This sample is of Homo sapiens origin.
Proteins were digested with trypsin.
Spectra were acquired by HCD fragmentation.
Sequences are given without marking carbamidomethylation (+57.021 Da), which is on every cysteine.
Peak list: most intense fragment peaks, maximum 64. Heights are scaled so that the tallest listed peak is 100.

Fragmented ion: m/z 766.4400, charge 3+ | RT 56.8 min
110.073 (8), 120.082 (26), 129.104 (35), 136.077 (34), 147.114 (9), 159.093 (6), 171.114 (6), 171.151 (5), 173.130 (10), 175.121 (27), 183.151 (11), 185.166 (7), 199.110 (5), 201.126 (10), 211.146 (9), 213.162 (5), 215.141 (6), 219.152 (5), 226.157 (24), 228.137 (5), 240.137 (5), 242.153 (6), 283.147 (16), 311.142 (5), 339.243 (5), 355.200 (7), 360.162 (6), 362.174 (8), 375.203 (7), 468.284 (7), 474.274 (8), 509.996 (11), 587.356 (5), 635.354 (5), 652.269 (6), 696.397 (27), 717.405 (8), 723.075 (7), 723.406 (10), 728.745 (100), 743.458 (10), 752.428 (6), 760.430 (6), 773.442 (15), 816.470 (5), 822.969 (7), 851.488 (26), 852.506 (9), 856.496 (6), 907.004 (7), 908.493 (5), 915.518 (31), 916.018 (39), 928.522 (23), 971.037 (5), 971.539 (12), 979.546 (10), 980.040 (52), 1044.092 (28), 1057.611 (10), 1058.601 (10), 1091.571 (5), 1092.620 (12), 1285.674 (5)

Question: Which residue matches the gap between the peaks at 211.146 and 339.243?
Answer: Peak-to-peak difference 128.097; matches lysine (K), residue mass 128.095.

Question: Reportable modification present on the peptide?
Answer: No reportable modification.

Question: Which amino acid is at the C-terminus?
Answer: It is arginine (R).

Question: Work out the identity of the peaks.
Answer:
175.121,y1
856.496,y8
773.442,y13(2+)
822.969,y14(2+)
851.488,y15(2+)
915.518,y16(2+)
980.040,y17(2+)
1044.092,y18(2+)
696.397,y18(3+)
1092.620,y19(2+)
728.745,y19(3+)
211.146,b2
339.243,b3
468.284,b4
752.428,b7
907.004,y16-NH3(2+)
971.037,y17-H2O(2+)
971.539,y17-NH3(2+)
635.354,b6-H2O
183.151,a2
760.430,parent-H2O(3+)
355.200,int(PKE)
120.082,immonium F
159.093,immonium W
916.018,y16(2+) isotope

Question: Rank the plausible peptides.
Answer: IPKEQGVLSFWRGNLANVIR
Assignment confidence: 0.99